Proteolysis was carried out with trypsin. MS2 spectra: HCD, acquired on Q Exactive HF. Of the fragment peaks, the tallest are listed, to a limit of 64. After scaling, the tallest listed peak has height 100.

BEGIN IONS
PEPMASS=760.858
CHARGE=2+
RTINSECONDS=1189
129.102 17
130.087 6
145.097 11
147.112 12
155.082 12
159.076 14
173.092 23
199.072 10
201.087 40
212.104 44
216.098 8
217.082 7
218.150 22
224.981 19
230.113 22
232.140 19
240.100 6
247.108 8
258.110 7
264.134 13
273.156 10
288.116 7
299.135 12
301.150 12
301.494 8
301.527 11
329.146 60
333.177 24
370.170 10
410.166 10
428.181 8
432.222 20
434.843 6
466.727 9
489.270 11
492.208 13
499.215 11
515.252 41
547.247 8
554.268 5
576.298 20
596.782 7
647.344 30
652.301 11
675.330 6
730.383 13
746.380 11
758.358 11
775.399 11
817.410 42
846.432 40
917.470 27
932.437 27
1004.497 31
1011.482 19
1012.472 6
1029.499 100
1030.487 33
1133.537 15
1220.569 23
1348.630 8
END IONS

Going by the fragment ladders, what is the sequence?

Converting the precursor at m/z 760.858 (2+) to neutral mass gives 1519.701 Da.

The y series goes from the C-terminus, and its starting value is water plus a proton (19.018):
y1 147.112: +128.094 = K
y2 218.150: +71.038 = A
y3 333.177: +115.027 = D
y(n) 489.270: +156.093 = maybe R, or G + V; order not shown
y(n) 576.298: +87.028 = S
y(n) 775.399: +199.101 = maybe A + Q; order not shown
y(n) 846.432: +71.033 = A
y(n) 917.470: +71.038 = A
y(n) 1004.497: +87.027 = S
y(n) 1133.537: +129.040 = E
y(n) 1220.569: +87.032 = S
y(n) 1348.630: +128.061 = maybe Q, or A + G; order not shown
MH+ exceeds the last y ion by 172.08, corresponding to maybe A + T; order not shown

b fragments, read from the N-terminus, starting with one proton (1.007):
b2 173.092: +172.085 = maybe A + T; order not shown
b3 230.113: +57.021 = G
b4 301.150: +71.037 = A

Result: <gap 172.085>GASESAA<gap 199.101>S<gap 156.093>DAK, incomplete where a mass is shown.

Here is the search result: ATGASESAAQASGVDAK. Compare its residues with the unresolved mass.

Gap 172.085 -> AT (172.085)
Gap 199.101 -> QA (199.096)
Gap 156.093 -> GV (156.090)
The peptide's calculated mass is 1519.711 Da.

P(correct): 0.90
Ions assigned: 129.10 y1-H2O; 130.09 y1-NH3; 145.10 a2; 147.11 y1; 155.08 b2-H2O; 173.09 b2; 212.10 b3-H2O; 216.10 internal GAS; 218.15 y2; 230.11 b3; 273.16 a4; 288.12 internal ASE; 301.15 b4; 333.18 y3; 370.17 b5-H2O; 489.27 y5; 499.22 b6-H2O; 576.30 y6; 758.36 y8-NH3; 775.40 y8; 846.43 y9; 917.47 y10; 1004.50 y11; 1133.54 y12; 1220.57 y13; 1348.63 y15